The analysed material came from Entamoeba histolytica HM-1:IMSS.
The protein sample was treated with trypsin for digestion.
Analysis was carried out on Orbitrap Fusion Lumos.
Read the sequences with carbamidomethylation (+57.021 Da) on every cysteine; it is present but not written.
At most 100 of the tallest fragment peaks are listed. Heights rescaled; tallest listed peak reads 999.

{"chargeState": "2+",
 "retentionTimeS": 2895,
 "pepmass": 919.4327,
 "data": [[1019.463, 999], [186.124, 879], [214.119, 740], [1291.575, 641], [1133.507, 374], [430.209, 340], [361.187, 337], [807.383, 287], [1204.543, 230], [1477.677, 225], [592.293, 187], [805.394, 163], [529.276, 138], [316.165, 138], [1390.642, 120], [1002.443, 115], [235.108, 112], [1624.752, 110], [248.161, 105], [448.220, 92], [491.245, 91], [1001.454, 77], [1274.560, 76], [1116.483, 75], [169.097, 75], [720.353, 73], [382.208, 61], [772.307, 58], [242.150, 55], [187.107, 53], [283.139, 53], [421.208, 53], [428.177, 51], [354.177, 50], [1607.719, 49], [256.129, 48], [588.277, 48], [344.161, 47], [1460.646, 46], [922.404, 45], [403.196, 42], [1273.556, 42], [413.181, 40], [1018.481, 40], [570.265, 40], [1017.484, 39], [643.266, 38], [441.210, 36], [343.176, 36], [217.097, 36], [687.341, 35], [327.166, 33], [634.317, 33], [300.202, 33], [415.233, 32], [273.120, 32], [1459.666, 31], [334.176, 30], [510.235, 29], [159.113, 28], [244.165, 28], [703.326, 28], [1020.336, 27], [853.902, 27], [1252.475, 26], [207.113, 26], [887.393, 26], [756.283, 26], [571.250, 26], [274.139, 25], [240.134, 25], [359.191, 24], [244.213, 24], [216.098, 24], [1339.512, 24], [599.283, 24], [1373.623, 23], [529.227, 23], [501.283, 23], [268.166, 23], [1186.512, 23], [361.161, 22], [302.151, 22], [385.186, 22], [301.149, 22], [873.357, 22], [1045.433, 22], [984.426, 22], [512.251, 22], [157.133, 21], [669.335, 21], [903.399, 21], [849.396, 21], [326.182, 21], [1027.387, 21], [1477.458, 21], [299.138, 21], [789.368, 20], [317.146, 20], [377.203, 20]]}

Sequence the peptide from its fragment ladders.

The precursor appears at m/z 919.4327 with charge 2+; its neutral mass is 1836.851 Da.

y ions, from the C-terminus, starting at water plus a proton (19.018):
y2 248.161: +229.143 = a gap, perhaps K + T
y3 377.203: +129.042 = E
y4 491.245: +114.042 = N
y5 592.293: +101.048 = T
y6 720.353: +128.060 = Q
y7 807.383: +87.030 = S
y8 922.404: +115.021 = D
y9 1019.463: +97.059 = P
y10 1133.507: +114.044 = N
y11 1204.543: +71.036 = A
y12 1291.575: +87.032 = S
y13 1390.642: +99.067 = V
y14 1477.677: +87.035 = S
y15 1624.752: +147.075 = F
Interval from the last y ion to the full peptide (MH+): 213.11 = a gap, perhaps G + R, or N + V

The b ions, taken from the N-terminus, build up from a proton (1.007):
b2 214.119: +213.112 = a gap, perhaps G + R, or N + V
b3 361.187: +147.068 = F
b4 448.220: +87.033 = S
b 634.317: +186.097 = a gap, perhaps W, or S + V

These steps get as far as {213.112}FSVSANPDSQTNE{229.143}, leaving the gaps open.

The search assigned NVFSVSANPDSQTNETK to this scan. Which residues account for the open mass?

213.112: NV, 213.111 by calculation
229.143: TK, 229.143 by calculation
Total: 1836.849 Da calculated, 1836.851 Da from the precursor.

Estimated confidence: very strong, 99%
Annotated peaks:
- y2, 248.161
- y3, 377.203
- y4, 491.245
- y5, 592.293
- y6, 720.353
- y7, 807.383
- y8, 922.404
- y9, 1019.463
- y9++, 510.235
- y10, 1133.507
- y11, 1204.543
- y12, 1291.575
- y13, 1390.642
- y14, 1477.677
- y15, 1624.752
- b2, 214.119
- b3, 361.187
- b4, 448.220
- b6, 634.317
- y3-H2O, 359.191
- y6-NH3, 703.326
- y7-H2O, 789.368
- y9-H2O, 1001.454
- y9-NH3, 1002.443
- y10-NH3, 1116.483
- y12-H2O, 1273.556
- y12-NH3, 1274.560
- y13-NH3, 1373.623
- y14-H2O, 1459.666
- y14-NH3, 1460.646
- y15-NH3, 1607.719
- y16-NH3++, 853.902
- b3-H2O, 343.176
- b3-NH3, 344.161
- b4-H2O, 430.209
- b5-H2O, 529.276
- b7-H2O, 687.341
- a2, 186.124
- internal-SV-CO, 159.113
- internal-SV-H2O, 169.097
- internal-SV, 187.107
- internal-FS-CO, 207.113
- internal-SQ, 216.098
- internal-FS-H2O, 217.097
- internal-FS, 235.108
- internal-SVS-H2O, 256.129
- internal-SAN, 273.120
- internal-SVS, 274.139
- internal-ANP, 283.139
- internal-VFS-H2O, 316.165
- internal-SQT, 317.146
- internal-VFS, 334.176
- internal-FSVS, 421.208
- internal-PDSQ, 428.177
- internal-PDSQT, 529.227
- internal-PDSQTN, 643.266